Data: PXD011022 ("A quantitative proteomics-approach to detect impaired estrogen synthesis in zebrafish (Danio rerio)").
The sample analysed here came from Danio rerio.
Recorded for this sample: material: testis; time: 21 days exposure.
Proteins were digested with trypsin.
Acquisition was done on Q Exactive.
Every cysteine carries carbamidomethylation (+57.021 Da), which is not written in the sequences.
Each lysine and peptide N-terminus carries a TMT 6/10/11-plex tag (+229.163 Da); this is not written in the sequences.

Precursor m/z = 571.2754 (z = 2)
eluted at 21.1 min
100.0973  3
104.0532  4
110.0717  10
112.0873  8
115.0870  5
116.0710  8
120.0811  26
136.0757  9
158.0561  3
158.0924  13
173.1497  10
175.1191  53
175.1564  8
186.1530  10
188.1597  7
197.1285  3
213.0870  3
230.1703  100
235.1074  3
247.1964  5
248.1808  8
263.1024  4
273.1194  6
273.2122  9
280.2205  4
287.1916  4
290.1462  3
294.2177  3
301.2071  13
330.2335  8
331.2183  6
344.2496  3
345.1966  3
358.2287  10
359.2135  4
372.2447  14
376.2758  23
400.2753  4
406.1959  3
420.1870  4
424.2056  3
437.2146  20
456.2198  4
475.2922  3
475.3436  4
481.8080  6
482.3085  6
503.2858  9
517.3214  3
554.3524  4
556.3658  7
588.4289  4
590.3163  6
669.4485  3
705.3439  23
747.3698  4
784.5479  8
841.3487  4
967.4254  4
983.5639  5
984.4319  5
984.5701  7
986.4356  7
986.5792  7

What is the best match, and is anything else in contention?
AAMSDFDR (confidence 99%)

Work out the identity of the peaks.
104.0532: imm. M; 112.0873: imm. R-NH3; 120.0811: imm. F; 158.0924: y1-NH3; 175.1191: y1; 230.1703: tag ion; 273.1194: y2-NH3; 273.2122: a1; 290.1462: y2; 301.2071: b1; 344.2496: a2; 372.2447: b2; 420.1870: y3-NH3; 437.2146: y3; 475.2922: a3; 503.2858: b3; 590.3163: b4; 705.3439: b5; 841.3487: y7